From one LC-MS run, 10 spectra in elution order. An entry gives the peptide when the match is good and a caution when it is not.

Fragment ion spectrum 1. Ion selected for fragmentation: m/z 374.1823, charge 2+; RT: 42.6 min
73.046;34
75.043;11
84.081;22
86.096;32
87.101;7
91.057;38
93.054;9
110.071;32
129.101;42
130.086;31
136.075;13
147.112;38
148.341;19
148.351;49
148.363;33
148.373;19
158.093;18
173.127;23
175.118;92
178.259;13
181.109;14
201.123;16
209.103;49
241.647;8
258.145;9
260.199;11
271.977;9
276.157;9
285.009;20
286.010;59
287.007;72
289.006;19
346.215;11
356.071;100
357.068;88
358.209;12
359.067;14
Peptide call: no peptide assigned

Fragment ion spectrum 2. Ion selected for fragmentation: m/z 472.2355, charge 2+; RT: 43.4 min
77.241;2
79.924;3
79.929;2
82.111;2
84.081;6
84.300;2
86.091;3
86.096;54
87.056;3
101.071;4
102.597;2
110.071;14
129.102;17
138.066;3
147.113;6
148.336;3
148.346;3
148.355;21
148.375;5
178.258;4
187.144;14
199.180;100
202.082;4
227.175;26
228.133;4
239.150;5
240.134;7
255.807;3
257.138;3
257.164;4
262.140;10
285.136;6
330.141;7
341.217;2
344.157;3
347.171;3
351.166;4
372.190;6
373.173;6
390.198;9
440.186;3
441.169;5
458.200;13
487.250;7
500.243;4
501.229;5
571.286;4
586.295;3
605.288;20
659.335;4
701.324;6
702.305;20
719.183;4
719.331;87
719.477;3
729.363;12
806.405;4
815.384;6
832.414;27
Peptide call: HFATPQDK - highly likely
Modified residues: none | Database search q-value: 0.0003
Fragment annotation: Imm-K-NH3 (84.081); Imm-Q (101.071); Imm-H (110.071); y1-H2O+ (129.102); y1+ (147.113); a2+ (257.138); y2+ (262.140); b2+ (285.136); y3-H2O+ (372.190); y3-NH3+ (373.173); y3+ (390.198); y4+ (487.250); y6+ (659.335); y7+ (806.405)

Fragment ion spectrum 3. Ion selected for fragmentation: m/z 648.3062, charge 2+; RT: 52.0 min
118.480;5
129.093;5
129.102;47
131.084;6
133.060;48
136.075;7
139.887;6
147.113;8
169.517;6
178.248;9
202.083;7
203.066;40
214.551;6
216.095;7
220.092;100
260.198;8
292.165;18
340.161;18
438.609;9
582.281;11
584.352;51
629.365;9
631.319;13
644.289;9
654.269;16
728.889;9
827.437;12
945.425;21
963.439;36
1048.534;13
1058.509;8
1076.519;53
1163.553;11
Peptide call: KYPNQC[+71.0371]GTISN - highly likely
Fragment annotation: y1+ (133.060); Imm-Y (136.075); y2-H2O+ (202.083); y2-NH3+ (203.066); y2+ (220.092); b2+ (292.165); int. PNQ (340.161); b10++ (582.281); b5+ (631.319); b8-H2O+ (945.425); b8+ (963.439); b9-H2O+ (1058.509); b9+ (1076.519); b10+ (1163.553)

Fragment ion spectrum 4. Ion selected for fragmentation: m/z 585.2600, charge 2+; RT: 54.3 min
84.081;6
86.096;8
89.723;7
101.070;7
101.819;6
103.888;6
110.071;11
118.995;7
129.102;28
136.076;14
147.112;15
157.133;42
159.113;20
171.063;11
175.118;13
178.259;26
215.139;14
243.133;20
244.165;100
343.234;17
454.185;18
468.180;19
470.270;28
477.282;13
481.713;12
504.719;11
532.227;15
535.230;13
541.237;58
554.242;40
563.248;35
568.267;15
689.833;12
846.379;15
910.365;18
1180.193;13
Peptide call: not identified

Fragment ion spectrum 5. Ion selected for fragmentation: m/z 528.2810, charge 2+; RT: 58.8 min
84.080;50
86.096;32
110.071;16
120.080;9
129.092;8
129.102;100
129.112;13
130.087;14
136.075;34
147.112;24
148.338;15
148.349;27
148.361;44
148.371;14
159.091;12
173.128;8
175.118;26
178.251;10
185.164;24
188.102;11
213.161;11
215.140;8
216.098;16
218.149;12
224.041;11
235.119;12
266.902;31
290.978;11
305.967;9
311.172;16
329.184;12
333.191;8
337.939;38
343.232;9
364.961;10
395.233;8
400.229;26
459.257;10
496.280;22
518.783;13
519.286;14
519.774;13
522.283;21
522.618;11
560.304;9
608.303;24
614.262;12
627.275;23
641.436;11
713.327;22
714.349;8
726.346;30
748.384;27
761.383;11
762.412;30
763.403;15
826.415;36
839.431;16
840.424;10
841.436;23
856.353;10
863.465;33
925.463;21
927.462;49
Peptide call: KTLVEM(ox)YR - highly likely
Modified residues: oxidation on M6 | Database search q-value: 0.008
Fragment annotation: Imm-K-NH3 (84.080); Imm-L/I (86.096); Imm-R (129.112); Imm-Y (136.075); y1+ (175.118); b3+ (343.232); precursor-CH4SO++ (496.280); precursor-NH3++ (519.774); y4+ (614.262); y5+ (713.327); y6-CH4SO+ (762.412); y6+ (826.415); y7-CH4SO+ (863.465); y7+ (927.462)

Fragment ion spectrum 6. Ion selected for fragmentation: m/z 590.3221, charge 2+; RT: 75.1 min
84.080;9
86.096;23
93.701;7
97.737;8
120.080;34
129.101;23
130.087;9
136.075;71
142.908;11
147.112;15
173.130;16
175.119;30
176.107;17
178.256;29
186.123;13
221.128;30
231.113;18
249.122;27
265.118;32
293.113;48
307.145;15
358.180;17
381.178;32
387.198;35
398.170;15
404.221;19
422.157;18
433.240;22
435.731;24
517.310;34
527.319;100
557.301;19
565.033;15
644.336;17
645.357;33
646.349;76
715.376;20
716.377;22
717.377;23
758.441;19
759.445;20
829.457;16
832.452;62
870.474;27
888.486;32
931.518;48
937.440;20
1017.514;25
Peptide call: FTVSVNVAAGSK - highly likely
Modified residues: none | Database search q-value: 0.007
Fragment annotation: Imm-K-NH3 (84.080); Imm-F (120.080); y1-H2O+ (129.101); y1-NH3+ (130.087); y1+ (147.112); a2+ (221.128); b2-H2O+ (231.113); b2+ (249.122); y5+ (433.240); y7+ (646.349); y9+ (832.452); y10+ (931.518)

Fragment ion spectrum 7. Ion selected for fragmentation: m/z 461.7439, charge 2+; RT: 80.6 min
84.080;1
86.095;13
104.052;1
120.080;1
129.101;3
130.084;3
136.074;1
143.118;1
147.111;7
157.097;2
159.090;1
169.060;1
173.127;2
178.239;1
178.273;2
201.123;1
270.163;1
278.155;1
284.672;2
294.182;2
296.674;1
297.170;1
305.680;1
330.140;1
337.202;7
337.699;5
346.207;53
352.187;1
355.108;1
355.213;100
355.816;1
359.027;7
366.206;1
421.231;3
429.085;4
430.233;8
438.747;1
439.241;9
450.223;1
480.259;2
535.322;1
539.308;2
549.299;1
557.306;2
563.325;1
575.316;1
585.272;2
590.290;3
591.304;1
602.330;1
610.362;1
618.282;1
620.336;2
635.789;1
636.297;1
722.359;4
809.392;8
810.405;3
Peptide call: ISGGQWFK - more likely than not
Fragment annotation: Imm-K-NH3 (84.080); Imm-L/I (86.095); Imm-F (120.080); y1-H2O+ (129.101); y1-NH3+ (130.084); y1+ (147.111); Imm-W (159.090); a2+ (173.127); b2+ (201.123); y2+ (294.182); y3+ (480.259); y6+ (722.359); y7+ (809.392)

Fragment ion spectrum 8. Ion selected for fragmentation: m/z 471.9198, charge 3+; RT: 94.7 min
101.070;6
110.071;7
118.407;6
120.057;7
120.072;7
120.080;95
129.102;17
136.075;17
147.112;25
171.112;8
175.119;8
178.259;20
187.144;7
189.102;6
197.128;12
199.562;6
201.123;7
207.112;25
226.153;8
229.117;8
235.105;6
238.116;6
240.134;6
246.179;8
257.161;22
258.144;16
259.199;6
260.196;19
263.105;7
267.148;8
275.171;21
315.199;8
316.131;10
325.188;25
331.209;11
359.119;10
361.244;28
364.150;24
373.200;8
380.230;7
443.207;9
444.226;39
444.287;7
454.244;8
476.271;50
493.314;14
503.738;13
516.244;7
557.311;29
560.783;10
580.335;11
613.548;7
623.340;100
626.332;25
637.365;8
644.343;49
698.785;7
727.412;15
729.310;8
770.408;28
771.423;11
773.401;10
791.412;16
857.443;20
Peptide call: KPM(ox)ALSFFDTLK - almost certain
Modified residues: oxidation on M3 | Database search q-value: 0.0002
Fragment annotation: Imm-F (120.080); y1-H2O+ (129.102); y1+ (147.112); int. LS (201.123); b2+ (226.153); y2+ (260.196); int. FD (263.105); int. PM(ox)A (316.131); y3+ (361.244); int. FDT (364.150); b4-CH4SO+ (380.230); b4+ (444.226); y4+ (476.271); b5-CH4SO+ (493.314); int. PM(ox)ALS (516.244); b5+ (557.311); y5+ (623.340); b6-H2O+ (626.332); b6+ (644.343); b7-CH4SO+ (727.412); y6+ (770.408); b7-H2O+ (773.401); b7+ (791.412); y7+ (857.443)

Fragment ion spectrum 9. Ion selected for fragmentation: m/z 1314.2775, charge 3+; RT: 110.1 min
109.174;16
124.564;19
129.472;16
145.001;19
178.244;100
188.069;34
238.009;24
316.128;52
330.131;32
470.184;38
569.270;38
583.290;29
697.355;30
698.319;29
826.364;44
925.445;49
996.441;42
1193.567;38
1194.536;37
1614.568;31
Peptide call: not identified

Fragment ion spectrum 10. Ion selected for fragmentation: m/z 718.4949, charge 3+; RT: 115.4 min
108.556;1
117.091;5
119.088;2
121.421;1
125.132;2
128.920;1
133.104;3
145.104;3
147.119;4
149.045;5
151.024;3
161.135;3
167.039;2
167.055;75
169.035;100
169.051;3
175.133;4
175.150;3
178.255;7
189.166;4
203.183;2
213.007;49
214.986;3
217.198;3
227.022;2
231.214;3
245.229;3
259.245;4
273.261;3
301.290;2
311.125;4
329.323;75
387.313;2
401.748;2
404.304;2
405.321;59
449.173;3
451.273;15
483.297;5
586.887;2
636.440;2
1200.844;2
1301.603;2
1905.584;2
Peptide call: no reliable match

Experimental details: Experimental condition: organism: Saccharomyces cerevisiae. The enzyme used for digestion was trypsin. Fragmentation mode: HCD.